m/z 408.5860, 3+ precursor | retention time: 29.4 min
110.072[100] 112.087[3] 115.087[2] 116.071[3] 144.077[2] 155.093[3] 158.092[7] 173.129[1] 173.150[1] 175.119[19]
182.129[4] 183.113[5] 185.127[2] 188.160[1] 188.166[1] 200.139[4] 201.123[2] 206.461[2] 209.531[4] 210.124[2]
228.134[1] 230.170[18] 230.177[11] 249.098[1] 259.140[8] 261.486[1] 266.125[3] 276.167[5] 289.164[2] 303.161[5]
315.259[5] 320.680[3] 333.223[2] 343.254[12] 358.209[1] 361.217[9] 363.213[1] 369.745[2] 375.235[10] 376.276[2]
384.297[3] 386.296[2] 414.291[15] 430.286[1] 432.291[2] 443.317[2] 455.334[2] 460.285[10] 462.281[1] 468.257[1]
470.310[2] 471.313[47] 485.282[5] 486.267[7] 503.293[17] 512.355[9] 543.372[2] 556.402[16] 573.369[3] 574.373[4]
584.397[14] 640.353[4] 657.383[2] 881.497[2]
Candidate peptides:
#1 [+229.1629]-LAGLHQVTR (0.99)
Chemical formula: C51[13C]4H95N16[15N]O14
Mass error: +1.0 ppm
Intensity explained: 76%
Protein match: Ribonuclease P protein subunit p25 (RPP25, Q9BUL9)
Position in protein: 88-96
Protein's organism: Homo sapiens
Peaks accounted for:
110.072[100] [Imm-H] 112.087[3] [Imm-R-NH3] 115.087[2] [?] 116.071[3] [?] 144.077[2] [?] 155.093[3] [?] 158.092[7] [y1-NH3+] 173.129[1] [internal-VT-CO] 173.150[1] [?] 175.119[19] [y1+]
182.129[4] [?] 183.113[5] [internal-VT-H2O] 185.127[2] [?] 188.160[1] [?] 188.166[1] [?] 200.139[4] [internal-QV-CO] 201.123[2] [internal-VT] 206.461[2] [?] 209.531[4] [?] 210.124[2] [?]
228.134[1] [internal-QV] 230.170[18] [intact tag] 230.177[11] [?] 249.098[1] [?] 259.140[8] [y2-NH3+] 261.486[1] [?] 266.125[3] [internal-HQ] 276.167[5] [y2+] 289.164[2] [?] 303.161[5] [?]
315.259[5] [a1+] 320.680[3] [y5++] 333.223[2] [?] 343.254[12] [b1+] 358.209[1] [y3-NH3+] 361.217[9] [?] 363.213[1] [?] 369.745[2] [?] 375.235[10] [y3+] 376.276[2] [?]
384.297[3] [?] 386.296[2] [a2+] 414.291[15] [b2+] 430.286[1] [?] 432.291[2] [?] 443.317[2] [a3+] 455.334[2] [?] 460.285[10] [?] 462.281[1] [?] 468.257[1] [?]
470.310[2] [?] 471.313[47] [b3+] 485.282[5] [y4-H2O+] 486.267[7] [y4-NH3+] 503.293[17] [y4+] 512.355[9] [?] 543.372[2] [?] 556.402[16] [a4+] 573.369[3] [?] 574.373[4] [?]
584.397[14] [b4+] 640.353[4] [y5+] 657.383[2] [?] 881.497[2] [y8+]

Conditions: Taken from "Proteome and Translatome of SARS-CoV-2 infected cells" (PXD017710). The material is from Homo sapiens. Methanol/chloroform precipitation, urea lysis, LysC/trypsin digestion, C18 SepPak desalting, TMT labelling, pooling, high-pH reversed-phase fractionation (8 fractions); Q Exactive HF. The peptides result from digestion with trypsin. Fragmentation: HCD; instrument: Q Exactive HF.